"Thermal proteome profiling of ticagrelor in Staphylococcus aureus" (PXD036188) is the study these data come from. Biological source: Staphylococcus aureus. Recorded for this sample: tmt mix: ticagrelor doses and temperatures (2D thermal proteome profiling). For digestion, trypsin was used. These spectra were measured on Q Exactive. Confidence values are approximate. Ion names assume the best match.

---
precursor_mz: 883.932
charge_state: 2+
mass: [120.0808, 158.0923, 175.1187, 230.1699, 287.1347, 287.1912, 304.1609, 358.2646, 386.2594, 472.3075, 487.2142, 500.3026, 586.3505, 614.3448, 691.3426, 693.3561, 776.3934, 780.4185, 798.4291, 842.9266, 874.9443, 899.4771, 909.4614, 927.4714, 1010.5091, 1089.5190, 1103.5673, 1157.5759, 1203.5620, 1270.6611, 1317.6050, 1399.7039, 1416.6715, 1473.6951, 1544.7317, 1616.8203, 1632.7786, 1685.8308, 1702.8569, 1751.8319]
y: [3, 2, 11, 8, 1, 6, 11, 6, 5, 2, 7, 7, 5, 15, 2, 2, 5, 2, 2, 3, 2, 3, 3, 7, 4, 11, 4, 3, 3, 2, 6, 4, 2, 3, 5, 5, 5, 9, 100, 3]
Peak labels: y1 +R 175.1187, y2 +E 304.1609, y5 +FLE 693.3561, b1 +[TMT6plex]-G 287.1912, b2 +V 386.2594, b3 +N 500.3026, b4 +N 614.3448, b6 +PS 798.4291, b7 +E 927.4714, y1-NH3 158.0923, y2-NH3 287.1347, y6-CH4SO 776.3934, y9-CH4SO 1089.5190, y11-CH4SO 1317.6050, y12-CH4SO 1416.6715, b6-H2O 780.4185, b7-H2O 909.4614, b8-CH4SO 1010.5091, b9-CH4SO 1157.5759, b9-H2O 1203.5620, b10-CH4SO 1270.6611, b11-CH4SO 1399.7039, a2 358.2646, a3 472.3075, a4 586.3505, a7 899.4771, imm F 120.0808, cleaved tag 230.1699
Potential peptides:
* [TMT6plex]-GVNNPSEM[Oxidation]FLEER 0.99
Modifications: a TMT 6/10/11-plex tag on the N-terminus and oxidation on M8; Theoretical neutral mass: 1765.8508 Da; Matched intensity: 49%; Measured neutral mass: 1765.849 Da; Residues whose order the peaks leave open: P5-S6, F9-E11